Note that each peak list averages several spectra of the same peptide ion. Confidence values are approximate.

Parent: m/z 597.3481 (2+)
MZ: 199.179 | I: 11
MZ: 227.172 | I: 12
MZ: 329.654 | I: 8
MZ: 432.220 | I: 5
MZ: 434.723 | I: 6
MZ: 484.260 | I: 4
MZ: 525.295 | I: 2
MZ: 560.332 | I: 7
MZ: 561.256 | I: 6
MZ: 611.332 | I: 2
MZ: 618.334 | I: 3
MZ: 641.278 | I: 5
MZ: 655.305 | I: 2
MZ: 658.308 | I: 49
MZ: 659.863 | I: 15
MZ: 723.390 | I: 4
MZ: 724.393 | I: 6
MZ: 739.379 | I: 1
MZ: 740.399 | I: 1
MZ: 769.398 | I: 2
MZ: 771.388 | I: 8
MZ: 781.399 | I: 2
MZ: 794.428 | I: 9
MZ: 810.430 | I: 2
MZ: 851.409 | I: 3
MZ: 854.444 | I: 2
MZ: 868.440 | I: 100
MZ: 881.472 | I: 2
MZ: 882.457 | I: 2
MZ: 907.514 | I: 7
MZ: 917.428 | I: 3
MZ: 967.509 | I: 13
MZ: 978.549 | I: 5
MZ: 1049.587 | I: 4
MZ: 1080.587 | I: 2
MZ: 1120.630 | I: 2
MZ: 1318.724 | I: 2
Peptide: ILVPLPEGEAR
P(correct): 0.99
Mods: none; Elemental formula: C54H92N14O16; Calculated mass: 1192.6816 Da; Intensity explained: 72%; Backbone bonds with an ion: 7 of 10; Stretches of unproven order: G8-R11
Annotated peaks: y8 (868.440), y6 (658.308), y9 (967.509), b2 (227.172), a2 (199.179), y6²⁺ (329.654), y7 (771.388), y5 (561.256), y8²⁺ (434.723), y4 (432.220), y6-NH3 (641.278), y9²⁺ (484.260), y8-NH3 (851.409), y10 (1080.587)

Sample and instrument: This sample is of Zea mays origin. Peptide fragmentation: CID.